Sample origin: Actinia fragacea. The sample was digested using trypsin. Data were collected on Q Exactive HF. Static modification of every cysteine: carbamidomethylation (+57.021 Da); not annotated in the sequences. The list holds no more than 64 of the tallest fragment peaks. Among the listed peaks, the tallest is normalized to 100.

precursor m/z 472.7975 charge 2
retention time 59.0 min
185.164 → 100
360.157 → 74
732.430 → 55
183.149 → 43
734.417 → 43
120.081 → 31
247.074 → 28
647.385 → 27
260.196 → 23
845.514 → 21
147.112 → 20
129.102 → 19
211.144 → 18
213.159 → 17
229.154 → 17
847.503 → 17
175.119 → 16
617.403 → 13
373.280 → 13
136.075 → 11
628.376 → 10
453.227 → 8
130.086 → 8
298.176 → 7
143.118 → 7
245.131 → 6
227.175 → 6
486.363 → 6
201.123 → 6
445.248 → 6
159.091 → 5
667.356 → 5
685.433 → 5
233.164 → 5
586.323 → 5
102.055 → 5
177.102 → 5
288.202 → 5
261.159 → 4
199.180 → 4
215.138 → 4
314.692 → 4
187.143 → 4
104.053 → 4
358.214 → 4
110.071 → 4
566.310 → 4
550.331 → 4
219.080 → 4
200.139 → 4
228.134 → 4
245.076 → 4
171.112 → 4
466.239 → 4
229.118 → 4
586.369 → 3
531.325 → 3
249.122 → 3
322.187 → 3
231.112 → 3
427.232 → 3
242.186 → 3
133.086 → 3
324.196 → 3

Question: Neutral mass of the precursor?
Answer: 943.580 Da, where the mass equals 2 times (m/z − 1.00728).

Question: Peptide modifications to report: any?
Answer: No, none.

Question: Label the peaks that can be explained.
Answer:
mz,ion
147.112,y(1)
260.196,y(2)
373.280,y(3)
486.363,y(4)
617.403,y(5)
732.430,y(6)
845.514,y(7)
213.159,b(2)
129.102,y(1)-18
130.086,y(1)-17
242.186,y(2)-18
185.164,a(2)
358.214,internal MLI
360.157,internal IDM
104.053,imm M

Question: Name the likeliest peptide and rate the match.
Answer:
  VIDMLIIK: 99%

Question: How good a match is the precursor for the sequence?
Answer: Against the calculated m/z of 472.7961, the error is +3.0 ppm.